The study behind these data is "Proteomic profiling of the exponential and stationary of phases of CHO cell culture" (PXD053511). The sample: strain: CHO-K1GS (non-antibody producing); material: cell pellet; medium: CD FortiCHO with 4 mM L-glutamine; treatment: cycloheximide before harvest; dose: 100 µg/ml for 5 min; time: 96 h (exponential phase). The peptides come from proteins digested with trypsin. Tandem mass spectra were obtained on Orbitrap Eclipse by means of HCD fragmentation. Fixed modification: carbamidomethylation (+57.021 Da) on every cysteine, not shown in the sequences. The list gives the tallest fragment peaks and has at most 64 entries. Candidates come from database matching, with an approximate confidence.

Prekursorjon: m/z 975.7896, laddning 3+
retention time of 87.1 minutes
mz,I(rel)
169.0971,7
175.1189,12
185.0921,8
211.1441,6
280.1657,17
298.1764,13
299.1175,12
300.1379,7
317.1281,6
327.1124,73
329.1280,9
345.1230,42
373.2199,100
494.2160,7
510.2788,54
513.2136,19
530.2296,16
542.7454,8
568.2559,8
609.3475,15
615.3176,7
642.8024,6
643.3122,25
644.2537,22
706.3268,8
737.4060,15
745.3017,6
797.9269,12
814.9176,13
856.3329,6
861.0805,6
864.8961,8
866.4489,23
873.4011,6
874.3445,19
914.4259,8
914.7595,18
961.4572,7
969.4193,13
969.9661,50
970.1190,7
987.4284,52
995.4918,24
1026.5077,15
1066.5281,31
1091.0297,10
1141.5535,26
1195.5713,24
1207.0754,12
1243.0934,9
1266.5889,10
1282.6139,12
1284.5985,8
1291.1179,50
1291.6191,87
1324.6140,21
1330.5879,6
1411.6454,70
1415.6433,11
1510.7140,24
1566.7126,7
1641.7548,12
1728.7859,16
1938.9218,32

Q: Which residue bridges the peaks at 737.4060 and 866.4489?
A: The gap amounts to 129.0429; the matching residue is glutamate (E) at residue mass 129.0426.

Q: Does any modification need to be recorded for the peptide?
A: No, nothing to report.

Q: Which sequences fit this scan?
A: PSCPAMTELPLSMVSEEAEEQVHPTR
P(correct): 99%
Competing matches: none in contention

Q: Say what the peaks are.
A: 175.12 = y1, 373.22 = y3, 510.28 = y4, 609.35 = y5, 737.41 = y6, 866.45 = y7, 995.49 = y8, 1066.53 = y9, 1195.57 = y10, 1324.61 = y11, 1411.65 = y12, 706.33 = y12++, 1510.71 = y13, 1641.75 = y14, 1728.79 = y15, 864.90 = y15++, 1938.92 = y17, 969.97 = y17++, 1026.51 = y18++, 1091.03 = y19++, 1141.55 = y20++, 1207.08 = y21++, 1291.12 = y23++, 861.08 = y23+++, 914.43 = y24+++, 185.09 = b2, 345.12 = b3, 513.21 = b5, 644.25 = b6, 745.30 = b7, 874.34 = b8, 987.43 = b9, 1284.60 = b12, 1415.64 = b13, 961.46 = y17-NH3++, 1282.61 = y23-NH3++, 327.11 = b3-H2O, 856.33 = b8-H2O, 969.42 = b9-H2O, 1266.59 = b12-H2O, 317.13 = a3, 970.12 = prec-NH3+++, 169.10 = internal PA, 211.14 = internal LP, 280.17 = internal PLS-H2O, 298.18 = internal PLS, 300.14 = internal PAM, 329.13 = internal CPA, 530.23 = internal PAMTE, 615.32 = internal PLSMVS, 643.31 = internal PAMTEL, 914.76 = y24+++ isotope, 1291.62 = y23++ isotope